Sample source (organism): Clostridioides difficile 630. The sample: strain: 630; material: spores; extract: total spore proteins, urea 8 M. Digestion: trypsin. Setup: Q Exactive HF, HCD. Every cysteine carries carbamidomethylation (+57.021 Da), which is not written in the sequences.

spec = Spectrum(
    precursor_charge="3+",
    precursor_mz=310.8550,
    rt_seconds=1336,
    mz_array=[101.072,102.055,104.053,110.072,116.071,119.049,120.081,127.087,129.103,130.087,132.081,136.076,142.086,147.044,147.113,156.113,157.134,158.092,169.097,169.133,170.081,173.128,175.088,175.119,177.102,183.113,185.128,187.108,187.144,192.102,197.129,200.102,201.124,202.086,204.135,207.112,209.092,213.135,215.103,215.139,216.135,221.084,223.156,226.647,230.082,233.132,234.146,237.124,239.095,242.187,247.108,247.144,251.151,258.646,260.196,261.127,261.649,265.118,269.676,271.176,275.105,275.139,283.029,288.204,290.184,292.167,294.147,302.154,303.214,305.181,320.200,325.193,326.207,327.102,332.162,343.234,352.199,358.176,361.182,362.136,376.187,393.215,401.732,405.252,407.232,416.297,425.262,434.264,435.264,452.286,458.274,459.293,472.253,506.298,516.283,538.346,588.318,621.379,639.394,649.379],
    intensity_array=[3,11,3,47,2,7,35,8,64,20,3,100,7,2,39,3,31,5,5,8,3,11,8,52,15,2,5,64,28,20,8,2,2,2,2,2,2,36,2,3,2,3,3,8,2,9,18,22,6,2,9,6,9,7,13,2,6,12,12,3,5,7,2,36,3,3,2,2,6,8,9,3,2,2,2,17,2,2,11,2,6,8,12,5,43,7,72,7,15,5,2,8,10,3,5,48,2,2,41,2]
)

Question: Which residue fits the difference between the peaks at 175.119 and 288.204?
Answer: The peaks are 113.085 apart, matching leucine or isoleucine (L/I) with residue mass 113.084.

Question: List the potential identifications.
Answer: KYTIHIR
Est. probability: 99%

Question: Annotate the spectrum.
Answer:
m/z 110.07: imm. H
m/z 136.08: imm. Y
m/z 158.09: y(1)-NH3
m/z 175.12: y(1)
m/z 187.14: int TI-CO
m/z 197.13: int TI-H2O
m/z 213.14: y(3)++
m/z 215.14: int TI
m/z 223.16: int IH-CO
m/z 237.12: int YT-CO
m/z 247.11: int YT-H2O
m/z 251.15: int IH
m/z 265.12: int YT
m/z 269.68: y(4)++
m/z 271.18: y(2)-NH3
m/z 275.14: b(2)-NH3
m/z 288.20: y(2)
m/z 292.17: b(2)
m/z 305.18: p-NH3+++
m/z 320.20: y(5)++
m/z 352.20: int TIH
m/z 376.19: b(3)-NH3
m/z 393.22: b(3)
m/z 401.73: y(6)++
m/z 425.26: y(3)
m/z 506.30: b(4)
m/z 538.35: y(4)
m/z 621.38: y(5)-H2O
m/z 639.39: y(5)